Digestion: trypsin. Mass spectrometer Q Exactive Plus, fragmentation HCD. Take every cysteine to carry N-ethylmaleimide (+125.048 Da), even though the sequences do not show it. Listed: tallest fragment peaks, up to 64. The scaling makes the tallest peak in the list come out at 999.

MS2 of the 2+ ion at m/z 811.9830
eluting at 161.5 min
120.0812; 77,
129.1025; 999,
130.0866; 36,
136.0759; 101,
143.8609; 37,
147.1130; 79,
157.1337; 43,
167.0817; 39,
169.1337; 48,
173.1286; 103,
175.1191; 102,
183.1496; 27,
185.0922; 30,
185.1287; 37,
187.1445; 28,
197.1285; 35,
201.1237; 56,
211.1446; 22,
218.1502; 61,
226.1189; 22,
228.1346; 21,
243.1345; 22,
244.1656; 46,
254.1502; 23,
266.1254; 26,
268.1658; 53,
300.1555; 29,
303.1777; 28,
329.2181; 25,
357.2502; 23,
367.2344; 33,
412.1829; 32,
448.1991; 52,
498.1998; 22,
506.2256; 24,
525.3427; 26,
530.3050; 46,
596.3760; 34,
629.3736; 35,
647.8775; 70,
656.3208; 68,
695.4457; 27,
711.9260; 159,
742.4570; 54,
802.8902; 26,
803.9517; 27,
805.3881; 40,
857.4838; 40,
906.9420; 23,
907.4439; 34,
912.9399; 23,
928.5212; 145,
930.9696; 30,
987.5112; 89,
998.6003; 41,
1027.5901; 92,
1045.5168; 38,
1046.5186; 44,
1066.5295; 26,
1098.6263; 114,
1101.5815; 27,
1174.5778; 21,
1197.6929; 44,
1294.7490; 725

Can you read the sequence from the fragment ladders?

Precursor neutral mass is 1621.951 Da (m/z 811.9830, charge state 2+).

y series, C-terminal residue first, counted from water plus a proton (19.018):
y1 175.1191: +156.1013 = R
y(n) 530.3050: +355.1859 = an unresolved gap
y(n) 629.3736: +99.0686 = V
y(n) 742.4570: +113.0834 = L/I
y(n) 857.4838: +115.0268 = D
y(n) 928.5212: +71.0374 = A
y(n) 1027.5901: +99.0689 = V
y(n) 1098.6263: +71.0362 = A
y(n) 1197.6929: +99.0666 = V
y(n) 1294.7490: +97.0561 = P
End of the y ladder to MH+: 328.21 = an unresolved gap

b series, read from the N-terminus, beginning at a proton (1.007):
b2 201.1237: +200.1164 = possibly L/I + S, or T + V (order not shown)
b3 329.2181: +128.0944 = K
b5 525.3427: +196.1246 = possibly P + V (order not shown)
b6 596.3760: +71.0333 = A
b7 695.4457: +99.0697 = V

Reading, N- to C-terminus: (200.1164 Da)KPVAVADLV(355.1859 Da)R (unresolved stretches are given as masses). Leu and Ile weigh the same, so both are written L.

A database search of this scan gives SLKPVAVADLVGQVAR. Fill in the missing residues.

- SL: calculated 200.116, observed 200.1164
- GQVA: calculated 355.186, observed 355.1859
The whole peptide comes to 1621.952 Da, against 1621.951 measured.

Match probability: 0.99
Identified fragments: 169.1337 (internal-PV-CO) | 173.1286 (a2) | 175.1191 (y1) | 197.1285 (internal-PV) | 201.1237 (b2) | 228.1346 (internal-QV) | 268.1658 (internal-PVA) | 300.1555 (internal-ADL) | 329.2181 (b3) | 367.2344 (internal-PVAV) | 525.3427 (b5) | 530.3050 (y5) | 596.3760 (b6) | 629.3736 (y6) | 647.8775 (y13²⁺) | 695.4457 (b7) | 711.9260 (y14²⁺) | 742.4570 (y7) | 857.4838 (y8) | 928.5212 (y9) | 1027.5901 (y10) | 1098.6263 (y11) | 1197.6929 (y12) | 1294.7490 (y13)